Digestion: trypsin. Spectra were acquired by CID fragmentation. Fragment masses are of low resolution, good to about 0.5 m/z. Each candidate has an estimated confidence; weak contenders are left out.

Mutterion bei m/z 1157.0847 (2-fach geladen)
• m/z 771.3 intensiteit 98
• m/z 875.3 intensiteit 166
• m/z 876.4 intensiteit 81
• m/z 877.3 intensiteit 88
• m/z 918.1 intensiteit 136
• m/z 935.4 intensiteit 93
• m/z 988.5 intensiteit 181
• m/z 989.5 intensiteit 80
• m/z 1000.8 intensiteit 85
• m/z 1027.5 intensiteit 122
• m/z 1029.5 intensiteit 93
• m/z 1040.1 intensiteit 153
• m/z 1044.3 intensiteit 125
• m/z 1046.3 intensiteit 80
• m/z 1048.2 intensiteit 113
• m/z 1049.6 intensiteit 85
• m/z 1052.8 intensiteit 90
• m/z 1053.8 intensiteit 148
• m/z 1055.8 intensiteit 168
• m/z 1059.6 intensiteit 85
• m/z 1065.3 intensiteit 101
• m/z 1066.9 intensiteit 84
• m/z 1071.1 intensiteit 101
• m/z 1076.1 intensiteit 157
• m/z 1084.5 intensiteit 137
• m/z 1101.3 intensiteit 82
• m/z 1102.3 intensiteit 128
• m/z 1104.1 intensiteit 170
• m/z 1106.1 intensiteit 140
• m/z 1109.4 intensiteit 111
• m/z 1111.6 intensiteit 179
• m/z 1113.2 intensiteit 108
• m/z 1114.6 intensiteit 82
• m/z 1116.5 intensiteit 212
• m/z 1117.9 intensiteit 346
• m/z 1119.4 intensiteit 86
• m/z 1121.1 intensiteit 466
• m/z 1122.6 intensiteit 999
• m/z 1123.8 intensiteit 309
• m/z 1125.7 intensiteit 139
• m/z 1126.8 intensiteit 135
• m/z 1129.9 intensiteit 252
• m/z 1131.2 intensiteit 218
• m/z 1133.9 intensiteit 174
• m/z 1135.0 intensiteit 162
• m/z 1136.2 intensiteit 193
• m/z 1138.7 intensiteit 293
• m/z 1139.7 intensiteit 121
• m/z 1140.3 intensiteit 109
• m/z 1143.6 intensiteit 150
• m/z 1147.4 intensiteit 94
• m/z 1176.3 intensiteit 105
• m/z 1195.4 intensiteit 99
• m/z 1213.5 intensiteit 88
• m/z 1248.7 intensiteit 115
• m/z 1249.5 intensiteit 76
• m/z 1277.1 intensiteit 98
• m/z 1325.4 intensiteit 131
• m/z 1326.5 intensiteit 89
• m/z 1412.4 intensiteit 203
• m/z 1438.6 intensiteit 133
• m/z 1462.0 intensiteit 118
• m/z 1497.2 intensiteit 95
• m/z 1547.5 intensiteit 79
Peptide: [Carbamidomethyl]-AVANETGAFFFLINGPEIMSK
Confidence in the match: 35%
Other contenders: something else, 65%
Peak annotations:
ion	m/z
y8	875.3
y9	988.5
y11	1248.7
b8	771.3
b10	1065.3
b12	1325.4
b13	1438.6
b11-NH3	1195.4
y8 M+1	876.4
y9 M+1	989.5
y11 M+1	1249.5
b12 M+1	1326.5